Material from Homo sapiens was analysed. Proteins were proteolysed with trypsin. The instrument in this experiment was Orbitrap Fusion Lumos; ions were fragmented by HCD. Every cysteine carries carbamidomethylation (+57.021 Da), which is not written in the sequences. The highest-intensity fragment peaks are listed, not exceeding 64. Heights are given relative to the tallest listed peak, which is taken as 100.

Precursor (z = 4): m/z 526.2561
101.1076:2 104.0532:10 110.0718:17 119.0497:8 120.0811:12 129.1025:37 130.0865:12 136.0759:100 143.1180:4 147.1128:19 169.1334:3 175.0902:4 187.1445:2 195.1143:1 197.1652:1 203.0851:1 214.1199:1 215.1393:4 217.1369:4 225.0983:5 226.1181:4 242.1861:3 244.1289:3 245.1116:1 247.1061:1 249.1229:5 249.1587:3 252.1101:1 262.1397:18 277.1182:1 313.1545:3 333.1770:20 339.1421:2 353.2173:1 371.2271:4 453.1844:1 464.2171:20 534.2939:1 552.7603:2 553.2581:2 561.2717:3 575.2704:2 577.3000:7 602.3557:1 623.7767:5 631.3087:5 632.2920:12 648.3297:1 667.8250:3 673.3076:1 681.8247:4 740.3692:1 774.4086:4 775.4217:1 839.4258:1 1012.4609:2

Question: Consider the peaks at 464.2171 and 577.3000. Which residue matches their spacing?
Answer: Gap 113.0829: leucine or isoleucine (L/I), residue mass 113.0841.

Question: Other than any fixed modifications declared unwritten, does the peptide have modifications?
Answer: None to report.

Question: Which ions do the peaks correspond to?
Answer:
- y1 +K, 147.1128
- y2 +D, 262.1397
- y3 +A, 333.1770
- y4 +M, 464.2171
- y5 +I, 577.3000
- y6 +Y, 740.3692
- y7 +V, 839.4258
- b2 +KL, 242.1861
- b3 +E, 371.2271
- b4 +Y, 534.2939
- b5 +N, 648.3297
- b8 +YNS, 1012.4609
- b9 2+ +H, 575.2704
- b10 2+ +N, 632.2920
- b11 2+ +V, 681.8247
- y1-H2O, 129.1025
- y1-NH3, 130.0865
- y2-H2O, 244.1289
- y2-NH3, 245.1116
- b3-H2O, 353.2173
- b5-NH3, 631.3087
- b10-NH3 2+, 623.7767
- b11-NH3 2+, 673.3076
- a1, 101.1076
- int MA-CO, 175.0902
- int MA, 203.0851
- int NV, 214.1199
- int SH, 225.0983
- int HN, 252.1101
- int NSH, 339.1421
- int NSHN, 453.1844
- Imm-M, 104.0532
- Imm-H, 110.0718
- Imm-Y, 136.0759

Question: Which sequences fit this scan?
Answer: KLEYNYNSHNVYIMADK
Estimated confidence: very strong, 99%

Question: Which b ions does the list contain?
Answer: b2, b3, b4, b5, b8, b9, b10 and b11.